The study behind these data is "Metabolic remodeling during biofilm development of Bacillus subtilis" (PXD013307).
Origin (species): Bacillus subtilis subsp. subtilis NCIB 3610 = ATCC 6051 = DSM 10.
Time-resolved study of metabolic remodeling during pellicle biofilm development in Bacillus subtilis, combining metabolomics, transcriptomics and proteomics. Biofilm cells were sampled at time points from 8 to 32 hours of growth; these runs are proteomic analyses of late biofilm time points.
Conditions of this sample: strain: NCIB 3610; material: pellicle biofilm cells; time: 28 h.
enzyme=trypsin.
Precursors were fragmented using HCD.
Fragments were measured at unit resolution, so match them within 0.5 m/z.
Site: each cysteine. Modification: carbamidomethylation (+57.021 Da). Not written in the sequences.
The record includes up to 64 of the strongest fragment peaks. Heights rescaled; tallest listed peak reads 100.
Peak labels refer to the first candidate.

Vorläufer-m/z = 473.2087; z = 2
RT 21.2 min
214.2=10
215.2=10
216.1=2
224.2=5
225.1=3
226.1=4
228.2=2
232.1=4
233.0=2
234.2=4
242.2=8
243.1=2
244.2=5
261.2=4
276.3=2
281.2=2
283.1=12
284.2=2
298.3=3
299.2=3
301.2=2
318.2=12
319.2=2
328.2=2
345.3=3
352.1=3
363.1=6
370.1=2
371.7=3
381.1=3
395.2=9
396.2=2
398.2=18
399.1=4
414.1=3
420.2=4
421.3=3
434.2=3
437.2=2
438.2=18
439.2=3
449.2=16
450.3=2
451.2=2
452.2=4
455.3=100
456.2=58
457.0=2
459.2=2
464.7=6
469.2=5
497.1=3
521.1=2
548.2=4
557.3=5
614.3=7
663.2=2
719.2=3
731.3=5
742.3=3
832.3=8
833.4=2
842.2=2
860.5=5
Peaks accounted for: 261.2 y2; 318.2 y3; 449.2 y4; 548.2 y5; 283.1 b3; 398.2 b4; 497.1 b5; 244.2 y2-NH3; 381.1 b4-NH3; 399.1 b4+i; 450.3 y4+i
Top hit: [Gln->pyro-Glu]-QGNDVMGNK
Probability correct: 0.98
Mods: cyclisation to pyroglutamate on the N-terminus | Molecular formula: C37H60N12O15S | Calculated monoisotopic mass: 944.4022 Da | Cleavages seen: 5 of 8 | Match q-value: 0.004 | Protein: Protein RecA (recA, P16971) | Precursor neutral mass: 944.403 Da | Residues the ladder does not order: Q1-N3, N8-K9